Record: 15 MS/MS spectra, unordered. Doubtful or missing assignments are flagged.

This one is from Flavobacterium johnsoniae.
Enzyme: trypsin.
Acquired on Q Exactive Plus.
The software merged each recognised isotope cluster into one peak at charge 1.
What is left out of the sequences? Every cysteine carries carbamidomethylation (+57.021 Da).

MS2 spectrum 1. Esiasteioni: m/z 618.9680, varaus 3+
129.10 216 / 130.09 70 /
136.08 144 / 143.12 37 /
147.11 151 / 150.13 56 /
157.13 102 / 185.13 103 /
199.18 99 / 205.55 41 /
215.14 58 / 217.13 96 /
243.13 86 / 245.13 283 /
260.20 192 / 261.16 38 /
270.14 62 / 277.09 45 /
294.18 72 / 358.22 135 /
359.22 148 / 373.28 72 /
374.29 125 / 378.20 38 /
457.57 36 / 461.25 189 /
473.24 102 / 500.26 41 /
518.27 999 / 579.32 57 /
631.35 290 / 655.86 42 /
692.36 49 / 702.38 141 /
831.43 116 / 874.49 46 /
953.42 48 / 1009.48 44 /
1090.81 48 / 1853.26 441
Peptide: LADTYLM[Oxidation]EAEALGGTGAR (prob. 90%)
Protein: Starch-binding associating with outer membrane (SAMN05444388_101373, A0A1M5GES7) | Neutral mass: 1853.882 Da
Peaks accounted for: 136.08 is imm. Y; 157.13 is a2; 185.13 is b2; 277.09 is M[Oxidation]E internal; 378.20 is TYL internal; 461.25 is y5; 500.26 is y6-H2O; 518.27 is y6; 631.35 is y7; 702.38 is y8; 831.43 is y9; 953.42 is b8

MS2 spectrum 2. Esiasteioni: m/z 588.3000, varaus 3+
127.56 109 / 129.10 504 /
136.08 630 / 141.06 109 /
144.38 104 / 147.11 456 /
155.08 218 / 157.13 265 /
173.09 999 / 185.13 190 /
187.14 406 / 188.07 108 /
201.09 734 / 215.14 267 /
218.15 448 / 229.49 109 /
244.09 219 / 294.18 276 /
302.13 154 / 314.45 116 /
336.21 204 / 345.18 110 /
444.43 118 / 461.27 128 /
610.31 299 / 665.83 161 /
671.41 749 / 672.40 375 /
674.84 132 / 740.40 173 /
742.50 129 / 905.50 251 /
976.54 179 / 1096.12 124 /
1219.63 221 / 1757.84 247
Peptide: AETLEDQASFPIKDAK (prob. 99%)
Protein: Methylamine utilization protein MauG (SAMN05444388_10944, A0A1M5RXI6) | Neutral mass: 1761.878 Da
Peaks accounted for: 129.10 is y1-H2O; 147.11 is y1; 173.09 is a2; 187.14 is TL-CO internal; 201.09 is b2; 215.14 is TL internal; 218.15 is y2; 244.09 is DQ internal; 302.13 is b3; 336.21 is y6^2+; 461.27 is y4; 610.31 is y11^2+; 665.83 is y12-H2O^2+; 671.41 is y6; 674.84 is y12^2+; 905.50 is y8; 976.54 is y9; 1219.63 is y11

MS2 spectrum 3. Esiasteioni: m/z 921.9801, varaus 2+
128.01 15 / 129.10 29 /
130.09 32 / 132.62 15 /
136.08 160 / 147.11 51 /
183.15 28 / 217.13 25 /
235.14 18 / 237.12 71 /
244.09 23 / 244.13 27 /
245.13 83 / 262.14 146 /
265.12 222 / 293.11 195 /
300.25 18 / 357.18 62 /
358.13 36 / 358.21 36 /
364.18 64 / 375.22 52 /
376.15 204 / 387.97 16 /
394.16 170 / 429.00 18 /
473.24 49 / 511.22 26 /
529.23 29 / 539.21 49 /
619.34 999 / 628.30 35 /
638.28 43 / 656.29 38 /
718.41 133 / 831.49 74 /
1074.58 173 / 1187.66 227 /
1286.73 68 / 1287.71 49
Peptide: YETYVINELVPFIDK (prob. 99%)
Protein: S-formylglutathione hydrolase FrmB (SAMN05444388_102370, A0A1M5J3D3) | Neutral mass: 1841.946 Da
Peaks accounted for: 129.10 is y1-H2O; 130.09 is y1-NH3; 136.08 is imm. Y; 147.11 is y1; 217.13 is PF-CO internal; 244.09 is NE internal; 244.13 is y2-H2O; 245.13 is PF internal; 262.14 is y2; 265.12 is a2; 293.11 is b2; 357.18 is INE internal; 358.21 is PFI internal; 364.18 is TYV internal; 375.22 is y3; 376.15 is b3-H2O; 394.16 is b3; 473.24 is PFID internal; 539.21 is b4-H2O; 619.34 is y5; 628.30 is a5; 638.28 is b5-H2O; 656.29 is b5; 718.41 is y6; 831.49 is y7; 1074.58 is y9; 1187.66 is y10; 1286.73 is y11

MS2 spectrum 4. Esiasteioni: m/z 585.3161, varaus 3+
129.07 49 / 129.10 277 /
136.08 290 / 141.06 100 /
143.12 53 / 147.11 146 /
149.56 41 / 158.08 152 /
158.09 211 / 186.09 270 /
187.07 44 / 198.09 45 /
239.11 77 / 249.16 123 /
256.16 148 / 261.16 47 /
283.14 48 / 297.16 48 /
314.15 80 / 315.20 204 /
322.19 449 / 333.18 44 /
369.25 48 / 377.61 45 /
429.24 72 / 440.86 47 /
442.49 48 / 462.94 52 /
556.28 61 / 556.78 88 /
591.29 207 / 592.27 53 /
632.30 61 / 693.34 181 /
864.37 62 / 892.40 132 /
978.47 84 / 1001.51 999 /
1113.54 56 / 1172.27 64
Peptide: NAAGVVIQPNAKPGDFR (prob. 90%)
Protein: TonB-linked outer membrane protein, SusC/RagA family (SAMN05444388_101374, A0A1M5GE35) | Neutral mass: 1752.926 Da
Peaks accounted for: 129.07 is AG internal; 158.09 is a2; 186.09 is b2; 239.11 is b3-H2O; 256.16 is GVV internal; 283.14 is PNA internal; 314.15 is b4; 322.19 is y2; 369.25 is GVVI internal; 556.28 is y10-H2O^2+; 556.78 is y10-NH3^2+; 591.29 is y5; 1001.51 is y9

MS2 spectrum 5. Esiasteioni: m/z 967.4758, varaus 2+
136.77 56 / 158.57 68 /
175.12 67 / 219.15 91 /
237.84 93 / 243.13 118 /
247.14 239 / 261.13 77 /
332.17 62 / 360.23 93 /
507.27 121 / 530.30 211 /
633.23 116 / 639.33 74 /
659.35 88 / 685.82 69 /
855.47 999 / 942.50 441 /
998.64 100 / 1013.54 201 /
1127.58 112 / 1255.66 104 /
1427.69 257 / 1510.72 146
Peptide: FVIM[Oxidation]GDQNASPVEGNAIR (prob. 99%)
Protein: Endonuclease/Exonuclease/phosphatase family protein (SAMN05444388_104172, A0A1M5MGS0) | Neutral mass: 1932.937 Da
Peaks accounted for: 175.12 is y1; 219.15 is a2; 247.14 is b2; 261.13 is IM[Oxidation] internal; 360.23 is b3; 530.30 is y5; 659.35 is y6; 855.47 is y8; 942.50 is y9; 1013.54 is y10; 1127.58 is y11; 1427.69 is y14; 1510.72 is y15-CH4SO

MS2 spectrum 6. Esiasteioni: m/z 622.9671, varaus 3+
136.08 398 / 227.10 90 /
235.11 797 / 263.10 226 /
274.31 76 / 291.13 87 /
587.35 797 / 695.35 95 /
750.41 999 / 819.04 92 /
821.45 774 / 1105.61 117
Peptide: DFDGTPEGNLAYGEIIR (prob. 90%)
Protein: Iron complex outermembrane recepter protein (SAMN05444388_104265, A0A1M5MQV2) | Neutral mass: 1865.879 Da
Peaks accounted for: 136.08 is imm. Y; 227.10 is PE internal; 235.11 is a2; 263.10 is b2; 587.35 is y5; 750.41 is y6; 821.45 is y7; 1105.61 is y10

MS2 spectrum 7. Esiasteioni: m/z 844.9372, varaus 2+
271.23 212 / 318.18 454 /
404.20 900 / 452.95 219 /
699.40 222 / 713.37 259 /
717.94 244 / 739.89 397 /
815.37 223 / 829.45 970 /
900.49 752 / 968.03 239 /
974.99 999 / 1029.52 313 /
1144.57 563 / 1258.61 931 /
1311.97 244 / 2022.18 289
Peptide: GIFLNDEAPALSGWAK (prob. 80%); else GIFINDEAPALSGWAK (prob. 5%)
Neutral mass: 1687.860 Da
Peaks accounted for, taking the likeliest candidate: 318.18 is b3; 829.45 is y8; 900.49 is y9; 1029.52 is y10; 1144.57 is y11; 1258.61 is y12

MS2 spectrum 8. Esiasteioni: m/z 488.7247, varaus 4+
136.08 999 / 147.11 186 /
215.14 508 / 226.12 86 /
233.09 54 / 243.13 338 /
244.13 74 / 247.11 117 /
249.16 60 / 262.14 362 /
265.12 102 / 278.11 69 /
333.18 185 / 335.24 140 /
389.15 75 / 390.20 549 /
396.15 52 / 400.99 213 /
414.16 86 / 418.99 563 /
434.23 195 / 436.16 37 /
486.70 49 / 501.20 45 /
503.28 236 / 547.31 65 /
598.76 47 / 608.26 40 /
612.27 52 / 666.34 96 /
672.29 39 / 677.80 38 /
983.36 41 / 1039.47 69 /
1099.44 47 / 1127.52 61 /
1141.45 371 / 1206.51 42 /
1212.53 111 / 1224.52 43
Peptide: YIQTM[Oxidation]KAVM[Oxidation]DYDQADK (prob. 90%)
Protein: Flagellar motor protein MotB (BKM63_14890, A0A1J7CHF1) | Neutral mass: 1950.870 Da
Peaks accounted for: 136.08 is imm. Y; 147.11 is y1; 244.13 is y2-H2O; 249.16 is a2; 262.14 is y2; 333.18 is y3; 501.20 is y8^2+; 598.76 is b10-NH3^2+; 983.36 is y8-H2O

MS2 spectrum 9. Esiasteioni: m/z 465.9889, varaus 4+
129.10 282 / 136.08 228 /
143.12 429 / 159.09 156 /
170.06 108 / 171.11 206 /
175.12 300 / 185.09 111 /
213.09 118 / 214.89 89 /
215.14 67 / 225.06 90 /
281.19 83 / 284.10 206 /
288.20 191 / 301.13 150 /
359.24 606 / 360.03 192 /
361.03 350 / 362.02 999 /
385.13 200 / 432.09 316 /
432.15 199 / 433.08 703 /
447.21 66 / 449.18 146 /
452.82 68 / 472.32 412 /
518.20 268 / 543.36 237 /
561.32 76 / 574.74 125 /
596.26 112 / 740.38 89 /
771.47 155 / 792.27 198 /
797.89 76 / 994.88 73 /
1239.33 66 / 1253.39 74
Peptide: AVPDGDEYDKDIALAIR (prob. 90%)
Neutral mass: 1859.926 Da
Peaks accounted for: 136.08 is imm. Y; 143.12 is a2; 171.11 is b2; 175.12 is y1; 288.20 is y2; 359.24 is y3; 385.13 is PDGD internal; 472.32 is y4; 543.36 is y5; 771.47 is y7

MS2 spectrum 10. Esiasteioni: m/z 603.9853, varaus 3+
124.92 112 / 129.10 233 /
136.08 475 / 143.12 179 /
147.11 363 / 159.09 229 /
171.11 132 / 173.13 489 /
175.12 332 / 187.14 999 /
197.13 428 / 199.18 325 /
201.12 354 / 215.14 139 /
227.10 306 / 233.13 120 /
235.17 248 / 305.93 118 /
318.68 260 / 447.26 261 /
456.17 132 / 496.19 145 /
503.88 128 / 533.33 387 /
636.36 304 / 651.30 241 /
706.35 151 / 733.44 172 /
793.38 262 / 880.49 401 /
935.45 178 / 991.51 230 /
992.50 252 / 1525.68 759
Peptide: LSSPVFNNAM[Oxidation]TVSVTVK (prob. 90%)
Protein: Beta-glucosidase (SAMN05444388_104193, A0A1M5MJ24) | Neutral mass: 1808.934 Da
Peaks accounted for: 129.10 is y1-H2O; 147.11 is y1; 173.13 is a2; 201.12 is b2; 215.14 is y4-NH3^2+; 533.33 is y5; 733.44 is y7

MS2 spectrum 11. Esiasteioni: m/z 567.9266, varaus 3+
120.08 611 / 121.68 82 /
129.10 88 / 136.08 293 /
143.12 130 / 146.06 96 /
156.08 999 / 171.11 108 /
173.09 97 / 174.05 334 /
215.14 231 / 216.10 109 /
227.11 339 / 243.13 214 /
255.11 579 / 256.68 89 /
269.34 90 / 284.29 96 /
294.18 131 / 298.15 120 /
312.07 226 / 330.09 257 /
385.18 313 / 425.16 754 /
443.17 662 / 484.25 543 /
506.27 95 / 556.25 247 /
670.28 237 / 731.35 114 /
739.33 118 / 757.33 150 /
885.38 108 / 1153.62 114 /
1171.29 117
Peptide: IESVM[Oxidation]QTASNESDFK (prob. 60%)
Neutral mass: 1700.758 Da
Peaks accounted for: 120.08 is imm. F; 129.10 is y1-H2O; 215.14 is a2; 243.13 is b2; 294.18 is y2; 739.33 is y6

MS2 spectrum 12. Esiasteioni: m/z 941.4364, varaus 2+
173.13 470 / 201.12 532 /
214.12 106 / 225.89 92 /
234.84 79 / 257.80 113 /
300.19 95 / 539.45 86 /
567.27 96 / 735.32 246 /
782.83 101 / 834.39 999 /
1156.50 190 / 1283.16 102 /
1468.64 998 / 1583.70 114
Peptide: TVVNPSQANDMSAYQEK (prob. 90%)
Protein: Ppx/GppA phosphatase family protein (SAMN05444388_10119, A0A1M5FMY7) | Neutral mass: 1880.858 Da
Peaks accounted for: 173.13 is a2; 201.12 is b2; 214.12 is VN internal; 300.19 is b3; 567.27 is y4; 782.83 is y14-H2O^2+; 1156.50 is y10; 1468.64 is y13

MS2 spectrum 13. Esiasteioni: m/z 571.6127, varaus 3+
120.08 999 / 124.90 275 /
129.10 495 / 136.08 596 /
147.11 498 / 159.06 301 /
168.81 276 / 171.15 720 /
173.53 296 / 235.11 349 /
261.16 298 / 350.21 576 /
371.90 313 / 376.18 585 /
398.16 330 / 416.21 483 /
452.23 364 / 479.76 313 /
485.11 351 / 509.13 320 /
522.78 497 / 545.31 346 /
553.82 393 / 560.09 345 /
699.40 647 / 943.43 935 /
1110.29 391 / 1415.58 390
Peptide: ASGHVDAFNDPLIDNK (prob. 90%)
Protein: Glycine--tRNA ligase (glyQS, A0A1M5RV21) | Neutral mass: 1711.816 Da
Peaks accounted for: 120.08 is imm. F; 129.10 is y1-H2O; 147.11 is y1; 261.16 is y2; 350.21 is y6^2+; 376.18 is y3; 452.23 is b5; 699.40 is y6

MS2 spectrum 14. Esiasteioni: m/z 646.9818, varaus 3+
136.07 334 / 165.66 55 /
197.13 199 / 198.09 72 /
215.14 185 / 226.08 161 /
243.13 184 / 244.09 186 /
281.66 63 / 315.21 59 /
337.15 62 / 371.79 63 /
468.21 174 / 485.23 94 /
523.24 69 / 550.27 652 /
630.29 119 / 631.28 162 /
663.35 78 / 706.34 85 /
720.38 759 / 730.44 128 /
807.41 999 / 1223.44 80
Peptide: QIQDYINEQSGINFNR (prob. 90%)
Protein: Peptidase family M1 (SAMN05444388_110119, A0A1M5SSK7) | Neutral mass: 1937.924 Da
Peaks accounted for: 136.07 is imm. Y; 244.09 is QD internal; 468.21 is b4-NH3; 485.23 is b4; 550.27 is y4; 630.29 is b5-H2O; 631.28 is b5-NH3; 663.35 is y5; 720.38 is y6; 807.41 is y7

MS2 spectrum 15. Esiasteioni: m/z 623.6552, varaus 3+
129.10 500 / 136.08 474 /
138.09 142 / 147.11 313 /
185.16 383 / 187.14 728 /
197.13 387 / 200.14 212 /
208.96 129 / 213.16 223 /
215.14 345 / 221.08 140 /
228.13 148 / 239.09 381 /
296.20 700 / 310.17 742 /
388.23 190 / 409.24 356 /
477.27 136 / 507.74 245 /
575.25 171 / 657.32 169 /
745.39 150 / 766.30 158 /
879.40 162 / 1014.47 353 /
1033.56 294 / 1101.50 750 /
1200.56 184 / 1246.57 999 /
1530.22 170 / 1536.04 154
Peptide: LTAGVNIVSPEHGQTSMK (prob. 90%)
Protein: adenosine deaminase (SAMN05444388_10483, A0A1M5M8I1) | Neutral mass: 1867.944 Da
Peaks accounted for: 129.10 is y1-H2O; 147.11 is y1; 187.14 is a2; 197.13 is b2-H2O; 215.14 is b2; 228.13 is AGV internal; 507.74 is y9^2+; 1014.47 is y9; 1101.50 is y10; 1200.56 is y11